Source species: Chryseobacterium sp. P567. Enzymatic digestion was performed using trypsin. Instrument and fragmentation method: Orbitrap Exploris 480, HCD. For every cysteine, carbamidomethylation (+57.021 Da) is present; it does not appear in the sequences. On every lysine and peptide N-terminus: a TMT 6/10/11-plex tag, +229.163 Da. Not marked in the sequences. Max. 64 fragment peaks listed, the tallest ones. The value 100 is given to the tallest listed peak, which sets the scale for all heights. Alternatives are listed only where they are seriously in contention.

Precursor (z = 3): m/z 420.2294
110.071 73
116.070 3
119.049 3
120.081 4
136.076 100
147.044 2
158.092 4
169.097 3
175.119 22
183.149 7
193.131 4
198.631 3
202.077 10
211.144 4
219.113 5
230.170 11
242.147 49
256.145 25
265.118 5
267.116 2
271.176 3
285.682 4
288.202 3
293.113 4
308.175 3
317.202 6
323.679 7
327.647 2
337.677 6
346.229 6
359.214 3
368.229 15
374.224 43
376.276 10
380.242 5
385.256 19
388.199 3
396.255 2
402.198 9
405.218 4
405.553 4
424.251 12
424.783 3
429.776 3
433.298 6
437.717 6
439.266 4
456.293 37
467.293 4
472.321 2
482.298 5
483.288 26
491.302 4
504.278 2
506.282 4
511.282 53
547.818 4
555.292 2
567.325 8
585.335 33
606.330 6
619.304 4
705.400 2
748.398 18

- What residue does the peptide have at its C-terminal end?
  Residue: arginine (R).

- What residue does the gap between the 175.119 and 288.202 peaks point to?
  They sit 113.083 apart, and that matches leucine or isoleucine (L/I) (residue mass 113.084).

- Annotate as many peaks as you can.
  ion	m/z
immonium Y	136.076
immonium H	110.071
b3	511.282
b2	374.224
y4	456.293
y5	585.335
a3	483.288
b3^2+	256.145
y1	175.119
y3	385.256
y6	748.398
y3-NH3	368.229
whole tag	230.170
b5^2+	402.198
y5-H2O	567.325
int PI-CO	183.149
b4^2+	337.677
b6^2+	437.717
a2	346.229
b1	317.202
int YE-CO	265.118
y1-NH3	158.092
y4-NH3	439.266
int PI	211.144
int YE	293.113
y3^2+	193.131
y2-NH3	271.176
y2	288.202
int AP	169.097

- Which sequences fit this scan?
  SGHYEAPIR (confidence 0.99)

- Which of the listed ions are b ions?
  b1, b2, b3, b4, b5 and b6.